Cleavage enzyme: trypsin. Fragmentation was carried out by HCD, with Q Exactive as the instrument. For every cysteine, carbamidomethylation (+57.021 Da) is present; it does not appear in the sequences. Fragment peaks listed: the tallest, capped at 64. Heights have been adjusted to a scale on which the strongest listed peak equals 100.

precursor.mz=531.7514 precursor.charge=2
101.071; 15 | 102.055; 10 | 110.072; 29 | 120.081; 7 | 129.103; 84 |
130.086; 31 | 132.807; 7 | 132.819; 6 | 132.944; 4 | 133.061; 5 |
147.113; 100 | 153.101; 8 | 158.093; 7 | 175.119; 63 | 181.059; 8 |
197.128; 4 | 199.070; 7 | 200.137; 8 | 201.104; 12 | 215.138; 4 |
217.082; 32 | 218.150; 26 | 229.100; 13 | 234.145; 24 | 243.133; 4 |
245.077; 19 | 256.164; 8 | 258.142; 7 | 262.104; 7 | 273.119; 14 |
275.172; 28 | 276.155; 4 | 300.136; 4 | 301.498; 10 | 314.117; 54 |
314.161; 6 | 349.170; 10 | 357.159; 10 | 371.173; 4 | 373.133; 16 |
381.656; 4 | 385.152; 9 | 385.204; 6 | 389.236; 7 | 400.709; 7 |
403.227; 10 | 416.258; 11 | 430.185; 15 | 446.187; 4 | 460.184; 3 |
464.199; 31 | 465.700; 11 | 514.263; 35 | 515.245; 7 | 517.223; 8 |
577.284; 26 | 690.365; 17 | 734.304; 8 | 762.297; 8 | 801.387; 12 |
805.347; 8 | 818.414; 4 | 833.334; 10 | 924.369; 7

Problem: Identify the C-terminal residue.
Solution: That is lysine (K).

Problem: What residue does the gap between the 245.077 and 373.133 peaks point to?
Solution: The gap is 128.056, which matches glutamine (Q), residue mass 128.059.

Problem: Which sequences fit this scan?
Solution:
  DEQLLDDSK (almost certain, 99%)

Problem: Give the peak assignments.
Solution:
101.07: immonium Q
102.06: immonium E
129.10: y1-H2O
130.09: y1-NH3
147.11: y1
217.08: a2
234.15: y2
245.08: b2
349.17: y3
373.13: b3
400.71: y7-H2O(2+)
446.19: y4-H2O
464.20: y4
577.28: y5
690.37: y6